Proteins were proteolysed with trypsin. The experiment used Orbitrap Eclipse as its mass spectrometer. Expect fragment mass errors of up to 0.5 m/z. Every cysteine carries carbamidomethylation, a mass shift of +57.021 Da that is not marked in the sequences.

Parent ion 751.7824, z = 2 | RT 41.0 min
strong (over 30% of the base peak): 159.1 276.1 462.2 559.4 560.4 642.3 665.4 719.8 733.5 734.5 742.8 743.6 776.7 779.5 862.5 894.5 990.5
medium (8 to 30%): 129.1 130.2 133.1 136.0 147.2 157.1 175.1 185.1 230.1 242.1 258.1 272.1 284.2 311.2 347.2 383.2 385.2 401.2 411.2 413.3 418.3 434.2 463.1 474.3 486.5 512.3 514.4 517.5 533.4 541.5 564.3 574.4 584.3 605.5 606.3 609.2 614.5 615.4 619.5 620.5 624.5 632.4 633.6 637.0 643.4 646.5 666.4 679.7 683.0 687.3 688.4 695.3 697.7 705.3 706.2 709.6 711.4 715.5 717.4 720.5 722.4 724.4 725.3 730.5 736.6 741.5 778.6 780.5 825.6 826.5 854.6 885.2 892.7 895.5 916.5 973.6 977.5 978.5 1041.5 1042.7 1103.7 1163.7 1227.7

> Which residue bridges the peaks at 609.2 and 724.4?
The gap equals 115.2 and corresponds to aspartate (D), which has a residue mass of 115.0.

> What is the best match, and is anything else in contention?
CDWM[Oxidation]DGYPDAEK
How sure: 0.99

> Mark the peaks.
mz,ion
133.1,a1
136.0,immonium Y
147.2,y1
159.1,immonium W
258.1,b2-H2O
276.1,b2
347.2,y3
434.2,a3
462.2,b3 or y4
559.4,y5
560.4,y5 isotope
609.2,b4
614.5,y10++
722.4,y6
724.4,b5
742.8,p-H2O++
779.5,y7
780.5,y7 isotope
894.5,y8
895.5,y8 isotope
1041.5,y9
1042.7,y9 isotope
1227.7,y10

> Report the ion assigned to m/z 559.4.
The signal at m/z 559.4 corresponds to y5, namely the last 5 residues (PDAEK), charge 1+.

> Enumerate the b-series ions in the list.
b2, b4 and b5.

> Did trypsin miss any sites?
It has none.